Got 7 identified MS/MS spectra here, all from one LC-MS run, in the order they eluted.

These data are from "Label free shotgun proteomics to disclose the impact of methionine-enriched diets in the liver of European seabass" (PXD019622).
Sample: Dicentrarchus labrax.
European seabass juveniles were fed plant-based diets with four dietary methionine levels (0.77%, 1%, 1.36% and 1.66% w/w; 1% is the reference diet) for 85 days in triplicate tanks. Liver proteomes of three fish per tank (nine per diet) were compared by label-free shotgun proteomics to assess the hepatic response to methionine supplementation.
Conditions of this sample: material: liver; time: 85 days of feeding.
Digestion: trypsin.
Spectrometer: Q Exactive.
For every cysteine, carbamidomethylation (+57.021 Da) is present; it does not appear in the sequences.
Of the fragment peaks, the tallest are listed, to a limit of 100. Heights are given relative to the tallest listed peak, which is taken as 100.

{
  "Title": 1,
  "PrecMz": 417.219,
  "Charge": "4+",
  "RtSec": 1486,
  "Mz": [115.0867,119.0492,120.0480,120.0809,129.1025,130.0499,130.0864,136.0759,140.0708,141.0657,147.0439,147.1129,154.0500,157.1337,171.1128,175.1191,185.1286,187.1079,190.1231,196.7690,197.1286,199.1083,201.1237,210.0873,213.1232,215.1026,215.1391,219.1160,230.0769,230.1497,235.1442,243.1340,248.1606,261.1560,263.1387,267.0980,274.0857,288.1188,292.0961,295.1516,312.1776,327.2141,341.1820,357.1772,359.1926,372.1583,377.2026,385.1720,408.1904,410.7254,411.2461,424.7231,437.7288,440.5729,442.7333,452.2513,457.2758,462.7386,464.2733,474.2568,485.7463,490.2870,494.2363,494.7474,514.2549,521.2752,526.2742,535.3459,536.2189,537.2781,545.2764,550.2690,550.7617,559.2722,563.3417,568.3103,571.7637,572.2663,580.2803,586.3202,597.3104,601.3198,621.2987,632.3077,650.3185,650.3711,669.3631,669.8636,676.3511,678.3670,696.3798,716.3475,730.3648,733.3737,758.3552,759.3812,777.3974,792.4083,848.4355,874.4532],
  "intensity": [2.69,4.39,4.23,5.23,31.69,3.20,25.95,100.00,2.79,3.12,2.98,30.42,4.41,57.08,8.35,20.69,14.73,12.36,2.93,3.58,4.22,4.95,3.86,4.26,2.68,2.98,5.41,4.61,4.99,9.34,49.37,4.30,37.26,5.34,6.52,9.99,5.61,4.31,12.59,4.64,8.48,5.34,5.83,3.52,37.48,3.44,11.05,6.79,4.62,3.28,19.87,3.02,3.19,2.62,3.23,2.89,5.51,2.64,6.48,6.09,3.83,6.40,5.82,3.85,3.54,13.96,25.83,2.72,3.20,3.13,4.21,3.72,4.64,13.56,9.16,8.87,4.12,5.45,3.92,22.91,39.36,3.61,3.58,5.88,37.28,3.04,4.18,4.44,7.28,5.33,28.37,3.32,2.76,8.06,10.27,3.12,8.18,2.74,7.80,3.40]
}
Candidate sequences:
- NDVGLRHPTGELETK, confident
Peak identities:
129.1025: y1-H2O
130.0864: y1-NH3
147.1129: y1
230.0769: b2
230.1497: y2-H2O
248.1606: y2
359.1926: y3-H2O
377.2026: y3
437.7288: y8++
490.2870: y4
580.2803: b11-NH3++
601.3198: y5-H2O
669.3631: y12++
669.8636: y12++ isotope
676.3511: y6
759.3812: y7-H2O
777.3974: y7
792.4083: b7
874.4532: y8
Apparently also in the isolation window: YVGSM(ox)VADVHR (3+), giving y1 175.1191, b2 263.1387, y2 312.1776, y3 411.2461, y4 526.2742, y5 597.3104, y6 696.3798

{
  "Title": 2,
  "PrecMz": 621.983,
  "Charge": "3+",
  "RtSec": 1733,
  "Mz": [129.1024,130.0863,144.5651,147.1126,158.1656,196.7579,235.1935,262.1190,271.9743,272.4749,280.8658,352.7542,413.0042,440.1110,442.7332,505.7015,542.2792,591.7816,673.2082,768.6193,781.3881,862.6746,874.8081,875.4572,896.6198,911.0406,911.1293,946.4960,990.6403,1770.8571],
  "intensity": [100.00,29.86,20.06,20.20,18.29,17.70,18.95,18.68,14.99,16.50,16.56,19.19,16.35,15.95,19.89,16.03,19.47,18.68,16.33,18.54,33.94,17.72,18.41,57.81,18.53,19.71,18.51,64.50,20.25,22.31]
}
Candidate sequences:
- KFNVEYHAGGATQNSIK, fairly confident
Peak identities:
129.1024: y1-H2O
130.0863: y1-NH3
147.1126: y1
542.2792: y11++
781.3881: b6
875.4572: y9
946.4960: y10

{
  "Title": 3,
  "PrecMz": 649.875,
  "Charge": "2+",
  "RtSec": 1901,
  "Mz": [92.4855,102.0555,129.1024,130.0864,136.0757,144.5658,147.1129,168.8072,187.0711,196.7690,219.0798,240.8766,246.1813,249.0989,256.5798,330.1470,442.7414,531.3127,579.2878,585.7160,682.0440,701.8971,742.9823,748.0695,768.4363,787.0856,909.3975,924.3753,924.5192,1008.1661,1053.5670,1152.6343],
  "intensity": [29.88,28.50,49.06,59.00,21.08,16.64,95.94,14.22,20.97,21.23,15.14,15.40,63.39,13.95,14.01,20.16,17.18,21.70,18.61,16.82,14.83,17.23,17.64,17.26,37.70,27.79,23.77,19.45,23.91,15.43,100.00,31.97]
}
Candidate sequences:
- RLLAQGEVGEVK, fairly confident
Peak identities:
102.0555: imm(E)
129.1024: y1-H2O
130.0864: y1-NH3
147.1129: y1
187.0711: internal GE
246.1813: y2
531.3127: y5
768.4363: b7
924.5192: b9
1053.5670: b10
1152.6343: b11

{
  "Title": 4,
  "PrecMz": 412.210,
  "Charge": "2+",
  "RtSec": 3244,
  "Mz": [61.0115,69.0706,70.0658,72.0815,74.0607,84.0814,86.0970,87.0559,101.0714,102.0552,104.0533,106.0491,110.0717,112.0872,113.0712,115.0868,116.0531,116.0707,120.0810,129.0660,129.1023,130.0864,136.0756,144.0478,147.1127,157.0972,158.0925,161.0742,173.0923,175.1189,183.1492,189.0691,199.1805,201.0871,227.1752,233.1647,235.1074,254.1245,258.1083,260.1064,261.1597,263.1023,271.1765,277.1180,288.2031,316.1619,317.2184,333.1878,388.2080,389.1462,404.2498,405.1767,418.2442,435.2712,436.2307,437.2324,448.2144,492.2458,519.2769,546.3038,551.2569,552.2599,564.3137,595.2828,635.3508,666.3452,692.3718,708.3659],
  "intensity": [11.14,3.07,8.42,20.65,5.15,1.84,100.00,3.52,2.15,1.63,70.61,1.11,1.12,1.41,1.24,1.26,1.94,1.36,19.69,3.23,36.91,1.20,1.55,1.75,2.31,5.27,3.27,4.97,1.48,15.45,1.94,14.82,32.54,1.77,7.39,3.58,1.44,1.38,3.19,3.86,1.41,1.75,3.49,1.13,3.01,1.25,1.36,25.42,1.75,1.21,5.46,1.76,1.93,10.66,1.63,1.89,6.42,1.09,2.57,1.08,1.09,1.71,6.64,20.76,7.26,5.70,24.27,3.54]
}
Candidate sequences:
- MGAEFLR, confident
Peak identities:
86.0970: imm(L/I)
101.0714: internal GA-CO
102.0552: imm(E)
104.0533: imm(M)
112.0872: imm(R-NH3)
120.0810: imm(F)
129.0660: internal GA
158.0925: y1-NH3
161.0742: a2
173.0923: internal AE-CO
175.1189: y1
189.0691: b2
201.0871: internal AE
233.1647: internal FL-CO
258.1083: internal GAE
260.1064: b3
261.1597: internal FL
271.1765: y2-NH3
277.1180: internal EF
288.2031: y2
389.1462: b4
405.1767: internal GAEF
418.2442: y3-NH3
435.2712: y3
546.3038: y4-H2O
564.3137: y4
635.3508: y5
692.3718: y6

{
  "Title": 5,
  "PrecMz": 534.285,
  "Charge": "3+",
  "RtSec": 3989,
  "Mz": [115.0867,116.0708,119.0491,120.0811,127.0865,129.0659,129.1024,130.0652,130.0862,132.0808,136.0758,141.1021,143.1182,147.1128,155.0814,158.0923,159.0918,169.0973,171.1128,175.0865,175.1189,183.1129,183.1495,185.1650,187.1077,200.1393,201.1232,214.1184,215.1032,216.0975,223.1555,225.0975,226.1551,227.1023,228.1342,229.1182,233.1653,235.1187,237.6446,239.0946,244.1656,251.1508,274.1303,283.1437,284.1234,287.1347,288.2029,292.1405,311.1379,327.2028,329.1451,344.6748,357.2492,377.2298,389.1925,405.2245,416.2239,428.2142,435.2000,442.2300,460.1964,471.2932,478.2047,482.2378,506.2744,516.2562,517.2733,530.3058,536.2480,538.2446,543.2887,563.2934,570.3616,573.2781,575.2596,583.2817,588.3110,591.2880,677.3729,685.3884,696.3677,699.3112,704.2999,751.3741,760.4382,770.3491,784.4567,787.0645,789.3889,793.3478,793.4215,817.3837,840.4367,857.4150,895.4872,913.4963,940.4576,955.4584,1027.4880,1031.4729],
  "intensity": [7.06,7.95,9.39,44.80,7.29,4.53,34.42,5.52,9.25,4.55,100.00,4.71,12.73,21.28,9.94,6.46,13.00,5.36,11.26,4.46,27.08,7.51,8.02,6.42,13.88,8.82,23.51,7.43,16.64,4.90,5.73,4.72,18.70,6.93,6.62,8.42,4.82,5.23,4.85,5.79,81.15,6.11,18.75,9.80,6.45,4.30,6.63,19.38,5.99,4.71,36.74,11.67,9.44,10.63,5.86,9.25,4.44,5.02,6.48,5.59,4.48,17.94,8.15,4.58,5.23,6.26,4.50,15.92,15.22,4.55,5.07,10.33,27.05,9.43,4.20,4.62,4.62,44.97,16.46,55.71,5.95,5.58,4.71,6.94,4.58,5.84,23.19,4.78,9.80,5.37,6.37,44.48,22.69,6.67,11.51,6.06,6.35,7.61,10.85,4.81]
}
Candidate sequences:
- GPHIEGPEVDVNLPK, fairly confident
Peak identities:
127.0865: a2
129.1024: y1-H2O
130.0862: y1-NH3
147.1128: y1
155.0814: b2
226.1551: y2-H2O
244.1656: y2
274.1303: b3-H2O
284.1234: internal EGP
292.1405: b3
327.2028: internal VNL
329.1451: internal DVN
344.6748: b7++
357.2492: y3
377.2298: a4
405.2245: b4
428.2142: internal VDVN
442.2300: internal DVNL
471.2932: y4
516.2562: b5-H2O
563.2934: a6
570.3616: y5
573.2781: b6-H2O
591.2880: b6
685.3884: y6
784.4567: y7
789.3889: a8
817.3837: b8
895.4872: y8-H2O
913.4963: y8
1031.4729: b10

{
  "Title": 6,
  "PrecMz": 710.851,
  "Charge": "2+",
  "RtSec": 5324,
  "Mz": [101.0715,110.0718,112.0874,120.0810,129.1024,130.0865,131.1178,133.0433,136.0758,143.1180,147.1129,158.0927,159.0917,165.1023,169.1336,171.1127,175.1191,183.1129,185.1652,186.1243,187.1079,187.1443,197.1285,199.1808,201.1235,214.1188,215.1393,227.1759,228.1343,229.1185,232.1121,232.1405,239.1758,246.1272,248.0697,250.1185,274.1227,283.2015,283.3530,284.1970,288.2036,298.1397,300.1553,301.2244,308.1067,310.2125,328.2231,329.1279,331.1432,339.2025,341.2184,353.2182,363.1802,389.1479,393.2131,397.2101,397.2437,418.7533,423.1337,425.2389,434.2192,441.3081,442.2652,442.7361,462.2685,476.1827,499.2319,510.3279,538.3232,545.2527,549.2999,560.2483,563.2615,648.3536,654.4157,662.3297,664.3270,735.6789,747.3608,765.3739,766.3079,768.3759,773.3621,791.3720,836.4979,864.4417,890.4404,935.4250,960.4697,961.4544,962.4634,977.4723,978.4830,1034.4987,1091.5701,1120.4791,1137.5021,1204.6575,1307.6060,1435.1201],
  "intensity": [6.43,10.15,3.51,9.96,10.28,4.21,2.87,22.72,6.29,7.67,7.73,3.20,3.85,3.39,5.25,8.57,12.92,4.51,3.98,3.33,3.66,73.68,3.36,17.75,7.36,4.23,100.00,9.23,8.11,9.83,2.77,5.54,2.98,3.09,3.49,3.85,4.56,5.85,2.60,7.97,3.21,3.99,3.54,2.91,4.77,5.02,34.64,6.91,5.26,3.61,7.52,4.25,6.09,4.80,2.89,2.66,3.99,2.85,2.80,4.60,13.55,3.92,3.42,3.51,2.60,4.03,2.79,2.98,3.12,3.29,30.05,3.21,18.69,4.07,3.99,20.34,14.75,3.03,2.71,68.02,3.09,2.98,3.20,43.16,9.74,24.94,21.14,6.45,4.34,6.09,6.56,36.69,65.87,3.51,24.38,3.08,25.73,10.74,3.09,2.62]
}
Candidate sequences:
- LGICSVEVEAMGR, confident
Peak identities:
112.0874: imm(R-NH3)
133.0433: imm(C(cam))
143.1180: a2
158.0927: y1-NH3
171.1127: b2
175.1191: y1
232.1405: y2
284.1970: b3
300.1553: internal VEA
331.1432: internal GIC
363.1802: y3
389.1479: internal EAMG
434.2192: y4
476.1827: internal CSVE
545.2527: y5-H2O
560.2483: y10-H2O++
563.2615: y5
662.3297: y6
773.3621: y7-H2O
791.3720: y7
890.4404: y8
977.4723: y9
1120.4791: y10-NH3
1137.5021: y10
1307.6060: y12
Apparently also in the isolation window: TLLLNVTDSSSIR (2+), giving b2 215.1393, y2 288.2036, b3 328.2231, b4 441.3081, y4 462.2685, y5 549.2999, b6 654.4157, y6 664.3270, y7 765.3739, y8 864.4417, y9 978.4830, y10 1091.5701, y11 1204.6575

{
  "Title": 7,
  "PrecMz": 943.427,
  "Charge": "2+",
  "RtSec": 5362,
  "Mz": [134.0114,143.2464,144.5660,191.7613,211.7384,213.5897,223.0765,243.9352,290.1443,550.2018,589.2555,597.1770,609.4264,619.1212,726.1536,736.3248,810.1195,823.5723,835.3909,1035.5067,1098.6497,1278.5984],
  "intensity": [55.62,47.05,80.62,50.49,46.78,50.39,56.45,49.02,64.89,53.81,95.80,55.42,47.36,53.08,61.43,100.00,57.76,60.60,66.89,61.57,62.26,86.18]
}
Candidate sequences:
- VTDEYNESLVFSPDDR, fairly confident
Peak identities:
290.1443: y2
589.2555: y5
736.3248: y6
835.3909: y7
1035.5067: y9
1278.5984: y11